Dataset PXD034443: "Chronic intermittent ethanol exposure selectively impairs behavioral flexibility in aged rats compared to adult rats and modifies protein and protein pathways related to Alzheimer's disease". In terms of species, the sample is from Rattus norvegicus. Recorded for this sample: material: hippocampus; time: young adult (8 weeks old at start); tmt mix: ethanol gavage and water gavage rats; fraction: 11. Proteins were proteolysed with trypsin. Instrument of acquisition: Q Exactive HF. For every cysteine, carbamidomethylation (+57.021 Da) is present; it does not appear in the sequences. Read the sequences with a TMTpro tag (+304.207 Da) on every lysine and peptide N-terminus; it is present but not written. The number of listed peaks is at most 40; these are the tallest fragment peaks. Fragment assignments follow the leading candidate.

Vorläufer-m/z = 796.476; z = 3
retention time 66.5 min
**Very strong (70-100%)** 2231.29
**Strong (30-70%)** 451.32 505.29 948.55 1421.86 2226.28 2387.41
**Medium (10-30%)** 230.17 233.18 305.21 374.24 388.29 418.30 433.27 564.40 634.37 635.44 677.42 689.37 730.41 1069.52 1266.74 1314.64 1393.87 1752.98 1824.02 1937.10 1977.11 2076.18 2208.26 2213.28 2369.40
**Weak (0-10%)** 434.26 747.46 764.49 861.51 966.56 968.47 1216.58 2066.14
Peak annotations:
305.21,tag ion
374.24,y4-NH3++
418.30,b1
451.32,y1
564.40,y2
634.37,b3
635.44,y3
747.46,b4
764.49,y4
861.51,b5
948.55,y5-H2O
966.56,y5
1393.87,a7
1421.86,b7
1752.98,b9
1824.02,b10
1937.10,b11
2387.41,parent
Sequences that fit:
- LSELNQKW[Oxidation]EALK (confidence 90%)
Mods: oxidation on W8
Calculated monoisotopic mass: 2386.4042 Da
Intensity explained: 42%
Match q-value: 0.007